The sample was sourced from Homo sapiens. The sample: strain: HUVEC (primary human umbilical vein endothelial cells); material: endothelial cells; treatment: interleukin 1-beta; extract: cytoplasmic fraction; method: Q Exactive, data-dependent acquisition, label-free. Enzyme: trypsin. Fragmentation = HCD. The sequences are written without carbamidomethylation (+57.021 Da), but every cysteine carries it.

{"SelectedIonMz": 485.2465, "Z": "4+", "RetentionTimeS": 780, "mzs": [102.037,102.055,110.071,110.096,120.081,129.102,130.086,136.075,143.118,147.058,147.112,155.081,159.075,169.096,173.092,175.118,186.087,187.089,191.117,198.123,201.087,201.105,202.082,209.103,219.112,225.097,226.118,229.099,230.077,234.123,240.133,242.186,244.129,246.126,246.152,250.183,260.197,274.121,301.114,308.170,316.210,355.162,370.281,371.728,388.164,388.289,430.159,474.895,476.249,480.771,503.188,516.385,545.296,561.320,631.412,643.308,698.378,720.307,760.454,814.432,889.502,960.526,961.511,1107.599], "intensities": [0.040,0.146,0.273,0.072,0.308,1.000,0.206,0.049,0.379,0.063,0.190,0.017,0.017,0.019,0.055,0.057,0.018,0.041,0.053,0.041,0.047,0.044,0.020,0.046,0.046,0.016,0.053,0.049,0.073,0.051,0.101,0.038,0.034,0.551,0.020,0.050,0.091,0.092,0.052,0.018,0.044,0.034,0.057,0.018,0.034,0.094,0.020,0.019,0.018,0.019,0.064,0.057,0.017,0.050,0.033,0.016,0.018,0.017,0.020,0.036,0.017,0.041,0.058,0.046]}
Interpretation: (+43.01)-MVNDAEKFAEEDKKLK (prob. 99%)
Theoretical neutral mass: 1936.9564 Da; Bonds covered: 12 of 15; Protein: Endoplasmic reticulum chaperone BiP (HSPA5, P11021); Location: 541-556
Fragment annotation: 147.11 y1, 260.20 y2, 388.29 y3, 516.39 y4, 631.41 y5, 316.21 y5^2+, 760.45 y6, 889.50 y7, 960.53 y8, 480.77 y8^2+, 1107.60 y9, 274.12 b2, 388.16 b3, 503.19 b4, 129.10 y1-H2O, 130.09 y1-NH3, 242.19 y2-H2O, 370.28 y3-H2O, 250.18 y4-NH3^2+, 371.73 y6-H2O^2+, 545.30 y9-H2O^2+, 147.06 a1, 246.13 a2, 301.11 int. NDA, 430.16 int. NDAE, 476.25 int. AEKF, 102.06 immonium E, 120.08 immonium F